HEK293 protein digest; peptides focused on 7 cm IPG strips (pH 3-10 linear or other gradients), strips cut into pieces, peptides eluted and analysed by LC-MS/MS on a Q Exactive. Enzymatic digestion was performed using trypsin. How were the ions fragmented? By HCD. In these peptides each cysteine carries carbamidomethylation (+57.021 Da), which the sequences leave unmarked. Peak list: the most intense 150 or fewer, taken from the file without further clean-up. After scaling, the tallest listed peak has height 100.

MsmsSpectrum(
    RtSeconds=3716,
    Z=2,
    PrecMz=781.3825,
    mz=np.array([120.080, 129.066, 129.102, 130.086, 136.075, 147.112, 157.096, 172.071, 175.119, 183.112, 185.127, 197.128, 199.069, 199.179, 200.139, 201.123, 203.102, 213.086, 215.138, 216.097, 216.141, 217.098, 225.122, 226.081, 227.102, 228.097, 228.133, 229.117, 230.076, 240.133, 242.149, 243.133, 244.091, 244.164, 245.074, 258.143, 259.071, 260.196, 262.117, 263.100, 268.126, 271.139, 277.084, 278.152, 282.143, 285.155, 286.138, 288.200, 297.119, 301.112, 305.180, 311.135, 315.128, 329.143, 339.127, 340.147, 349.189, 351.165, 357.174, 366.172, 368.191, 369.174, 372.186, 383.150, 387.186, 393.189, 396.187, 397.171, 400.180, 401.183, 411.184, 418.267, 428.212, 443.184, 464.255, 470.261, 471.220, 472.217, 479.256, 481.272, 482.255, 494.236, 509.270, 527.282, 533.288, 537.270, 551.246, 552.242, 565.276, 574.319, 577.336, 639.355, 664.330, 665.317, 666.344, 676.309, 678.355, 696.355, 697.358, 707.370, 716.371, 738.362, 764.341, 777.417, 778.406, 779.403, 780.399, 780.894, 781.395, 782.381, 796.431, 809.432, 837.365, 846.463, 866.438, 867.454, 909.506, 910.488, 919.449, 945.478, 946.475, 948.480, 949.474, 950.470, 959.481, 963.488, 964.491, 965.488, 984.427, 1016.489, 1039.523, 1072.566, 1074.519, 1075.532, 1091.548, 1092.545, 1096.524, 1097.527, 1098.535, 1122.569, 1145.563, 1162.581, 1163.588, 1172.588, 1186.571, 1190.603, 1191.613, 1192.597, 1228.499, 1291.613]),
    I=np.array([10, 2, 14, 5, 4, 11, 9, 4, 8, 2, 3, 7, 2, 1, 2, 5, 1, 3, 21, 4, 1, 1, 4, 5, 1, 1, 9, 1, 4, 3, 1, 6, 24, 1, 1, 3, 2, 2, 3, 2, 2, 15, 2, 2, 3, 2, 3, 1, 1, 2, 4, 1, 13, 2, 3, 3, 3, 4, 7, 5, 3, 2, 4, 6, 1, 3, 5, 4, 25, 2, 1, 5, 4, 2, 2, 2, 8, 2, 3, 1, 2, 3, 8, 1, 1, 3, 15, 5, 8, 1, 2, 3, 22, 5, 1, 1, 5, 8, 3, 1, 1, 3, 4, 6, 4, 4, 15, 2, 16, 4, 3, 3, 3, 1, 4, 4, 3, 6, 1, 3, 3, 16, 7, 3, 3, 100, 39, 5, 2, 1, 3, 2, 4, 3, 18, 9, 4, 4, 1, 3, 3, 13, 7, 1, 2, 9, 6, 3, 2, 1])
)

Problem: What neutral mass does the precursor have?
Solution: Neutral mass = 2 × (m/z − 1.00728) = 1560.750 Da.

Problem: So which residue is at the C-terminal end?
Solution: The residue is arginine (R).

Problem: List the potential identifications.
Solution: [Carbamyl]-LNEAQPSTIATSMR, probability 99%

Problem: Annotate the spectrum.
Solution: y1 175.119; y3 393.189; y4 494.236; y5 565.276; y6 678.355; y8 866.438; y9 963.488; y9++ 482.255; y10 1091.548; y11 1162.581; y12 1291.613; b1 157.096; b2 271.139; b3 400.180; b4 471.220; y9-H2O 945.478; y10-NH3 1074.519; y10-H2O++ 537.270; y11-NH3 1145.563; b3-NH3 383.150; a1 129.102; a3 372.186; internal-PST-H2O 268.126; internal-PST 286.138; internal-NEA-H2O 297.119; internal-EAQ-H2O 311.135; internal-NEA 315.128; internal-EAQ 329.143; internal-NEAQ 443.184; internal-PSTIA 470.261; b3 iso1 401.183; y9-H2O iso1 946.475; y9 iso1 964.491; y9 iso2 965.488; y10 iso1 1092.545; y11 iso1 1163.588

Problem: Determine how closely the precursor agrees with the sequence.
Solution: Against the calculated m/z of 781.3856, the error is -3.9 ppm.